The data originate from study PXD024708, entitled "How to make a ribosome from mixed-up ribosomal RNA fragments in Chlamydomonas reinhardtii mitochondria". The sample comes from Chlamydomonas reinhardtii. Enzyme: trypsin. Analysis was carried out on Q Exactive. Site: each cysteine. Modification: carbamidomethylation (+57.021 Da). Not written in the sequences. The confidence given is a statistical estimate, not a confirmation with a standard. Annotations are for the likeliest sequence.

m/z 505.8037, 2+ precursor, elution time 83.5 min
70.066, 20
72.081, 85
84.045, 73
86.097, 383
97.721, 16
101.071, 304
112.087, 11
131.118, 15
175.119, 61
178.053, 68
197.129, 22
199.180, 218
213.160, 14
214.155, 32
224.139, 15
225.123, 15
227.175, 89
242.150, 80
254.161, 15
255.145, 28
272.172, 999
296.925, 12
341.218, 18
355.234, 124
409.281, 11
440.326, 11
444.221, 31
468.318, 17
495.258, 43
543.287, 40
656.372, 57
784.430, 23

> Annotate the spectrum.
70.066 = imm P | 72.081 = imm V | 84.045 = imm Q-NH3 | 86.097 = imm L/I | 101.071 = imm Q | 112.087 = imm R-NH3 | 175.119 = y1+ | 199.180 = a2+ | 213.160 = int. LV | 214.155 = int. LQ-CO | 227.175 = b2+ | 242.150 = int. LQ | 254.161 = y2-H2O+ | 255.145 = y2-NH3+ | 272.172 = y2+ | 341.218 = int. QLV | 355.234 = b3+ | 440.326 = a4+ | 444.221 = y4+ | 468.318 = b4+ | 543.287 = y5+ | 656.372 = y6+ | 784.430 = y7+

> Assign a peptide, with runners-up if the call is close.
LLQLVGDPR
Confidence: 99%

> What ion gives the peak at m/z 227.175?
What appears at m/z 227.175 is b2+, namely the first 2 residues (LL), charge 1+.

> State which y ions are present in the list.
y1, y2, y4, y5, y6 and y7.

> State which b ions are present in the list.
b2, b3 and b4.

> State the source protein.
Uncharacterized protein (CHLRE_06g254600v5, A0A2K3DM91), residues 225 to 233.